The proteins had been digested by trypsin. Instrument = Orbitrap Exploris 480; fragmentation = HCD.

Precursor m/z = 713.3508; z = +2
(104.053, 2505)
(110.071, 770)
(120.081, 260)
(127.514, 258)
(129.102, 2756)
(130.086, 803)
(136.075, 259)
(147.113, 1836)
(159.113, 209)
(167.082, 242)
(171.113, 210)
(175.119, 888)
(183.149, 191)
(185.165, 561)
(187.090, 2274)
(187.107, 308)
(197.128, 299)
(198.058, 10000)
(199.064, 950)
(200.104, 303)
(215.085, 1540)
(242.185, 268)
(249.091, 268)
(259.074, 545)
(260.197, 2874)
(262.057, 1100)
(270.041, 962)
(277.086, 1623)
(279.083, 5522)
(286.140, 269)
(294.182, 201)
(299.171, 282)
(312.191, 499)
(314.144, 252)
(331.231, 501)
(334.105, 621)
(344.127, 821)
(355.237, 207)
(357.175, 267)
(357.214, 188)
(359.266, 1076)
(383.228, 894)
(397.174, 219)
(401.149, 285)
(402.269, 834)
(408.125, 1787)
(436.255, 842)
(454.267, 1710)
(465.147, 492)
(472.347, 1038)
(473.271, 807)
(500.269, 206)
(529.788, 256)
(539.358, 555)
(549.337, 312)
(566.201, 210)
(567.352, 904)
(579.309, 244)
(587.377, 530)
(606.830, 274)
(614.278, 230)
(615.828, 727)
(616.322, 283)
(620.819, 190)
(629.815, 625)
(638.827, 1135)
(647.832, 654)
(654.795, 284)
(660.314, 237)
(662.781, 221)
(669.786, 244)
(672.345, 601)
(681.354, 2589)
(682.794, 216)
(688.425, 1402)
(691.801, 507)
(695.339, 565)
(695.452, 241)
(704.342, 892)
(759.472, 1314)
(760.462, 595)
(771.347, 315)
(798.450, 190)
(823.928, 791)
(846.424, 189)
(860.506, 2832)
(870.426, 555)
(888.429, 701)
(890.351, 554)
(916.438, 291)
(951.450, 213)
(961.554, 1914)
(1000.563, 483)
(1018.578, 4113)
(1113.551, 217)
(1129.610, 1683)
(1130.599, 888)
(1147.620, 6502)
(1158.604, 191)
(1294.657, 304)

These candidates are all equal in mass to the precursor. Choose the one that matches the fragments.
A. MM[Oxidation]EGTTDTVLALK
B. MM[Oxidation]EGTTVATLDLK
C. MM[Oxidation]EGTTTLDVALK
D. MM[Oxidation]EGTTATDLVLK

D: MM[Oxidation]EGTTATDLVLK. Matching the b and y ions to the spectrum gives 14 for A, 13 for B, 14 for C and 16 for D.

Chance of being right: 98%
Explained peaks: imm(M) = 104.05, y1-H2O = 129.10, y1-NH3 = 130.09, y1 = 147.11, b2-CH4SO = 215.09, y2-H2O = 242.19, M[Oxidation]E-CO internal = 249.09, M[Oxidation]E-H2O internal = 259.07, y2 = 260.20, M[Oxidation]E internal = 277.09, b2 = 279.08, M[Oxidation]EG internal = 334.11, b3-CH4SO = 344.13, y3 = 359.27, b4-CH4SO = 401.15, b3 = 408.13, b4 = 465.15, y4 = 472.35, b5 = 566.20, y5 = 587.38, y12-CH4SO^2+ = 615.83, y12-H2O^2+ = 638.83, y12^2+ = 647.83, p-CH4SO^2+ = 681.35, y6 = 688.43, p-H2O^2+ = 704.34, y8 = 860.51, b9-CH4SO = 890.35, y9 = 961.55, y10-H2O = 1000.56, y10 = 1018.58, y11-H2O = 1129.61, y11-NH3 = 1130.60, y11 = 1147.62, y12 = 1294.66